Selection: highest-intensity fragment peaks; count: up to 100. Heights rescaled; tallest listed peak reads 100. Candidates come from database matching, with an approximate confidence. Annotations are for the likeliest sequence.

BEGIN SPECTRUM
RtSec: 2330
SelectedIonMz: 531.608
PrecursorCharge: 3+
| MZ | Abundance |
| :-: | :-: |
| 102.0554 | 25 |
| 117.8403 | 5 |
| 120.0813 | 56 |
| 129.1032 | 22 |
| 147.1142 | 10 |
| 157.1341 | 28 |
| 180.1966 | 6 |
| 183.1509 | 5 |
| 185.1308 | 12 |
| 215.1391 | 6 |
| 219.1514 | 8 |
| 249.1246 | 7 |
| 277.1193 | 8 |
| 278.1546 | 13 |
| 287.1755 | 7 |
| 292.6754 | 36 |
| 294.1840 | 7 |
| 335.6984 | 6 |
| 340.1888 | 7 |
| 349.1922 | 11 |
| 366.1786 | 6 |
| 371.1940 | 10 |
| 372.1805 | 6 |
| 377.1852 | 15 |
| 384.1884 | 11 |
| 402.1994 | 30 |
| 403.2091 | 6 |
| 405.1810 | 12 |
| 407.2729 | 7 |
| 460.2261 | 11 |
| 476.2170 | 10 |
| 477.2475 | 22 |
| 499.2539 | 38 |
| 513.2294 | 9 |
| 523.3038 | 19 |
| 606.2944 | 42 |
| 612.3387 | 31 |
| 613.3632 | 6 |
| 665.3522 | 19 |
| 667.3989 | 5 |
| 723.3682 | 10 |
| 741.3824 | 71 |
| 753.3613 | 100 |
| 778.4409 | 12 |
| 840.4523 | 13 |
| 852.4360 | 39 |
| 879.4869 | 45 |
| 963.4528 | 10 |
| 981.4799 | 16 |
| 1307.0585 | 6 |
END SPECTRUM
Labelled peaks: 753.36: y6, 741.38: b7, 120.08: F immonium, 606.29: y5, 852.44: y7, 499.25: b5, 612.34: b6, 402.20: b4, 102.06: E immonium, 129.10: y1-H2O, 477.25: y4, 981.48: y8, 377.19: y6²⁺, 840.45: b8, 278.15: y2, 405.18: internal-FEQ, 349.19: y3, 384.19: b4-H2O, 460.23: y4-NH3, 371.19: b7²⁺, 723.37: b7-H2O, 147.11: y1, 476.22: internal-FEQA, 277.12: internal-FE, 287.18: b3, 249.12: internal-FE-CO, 340.19: internal-PLE
Candidate sequences:
* TGKDPLEVFEQAMK	near certain, 99%
Mods: none
Elemental formula: C70H113N17O23S
Monoisotopic mass: 1591.7916 Da
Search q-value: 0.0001
From protein: Small ribosomal subunit protein uS7 (rpsG, A0A1M6LYQ8)
Residues: 54-67
Order taken from the database: T1-K3

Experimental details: The sample was prepared from Desulfofundulus sp. TPOSR. Sample details: strain: TPOSR (DSM 110707); genome: GCF_011393055.1; material: cells; treatment: lactate (20 mM) as electron donor; time: mid-exponential phase. Digest: trypsin. The peptide ions were fragmented by HCD; the mass spectrometer was Orbitrap Exploris 480.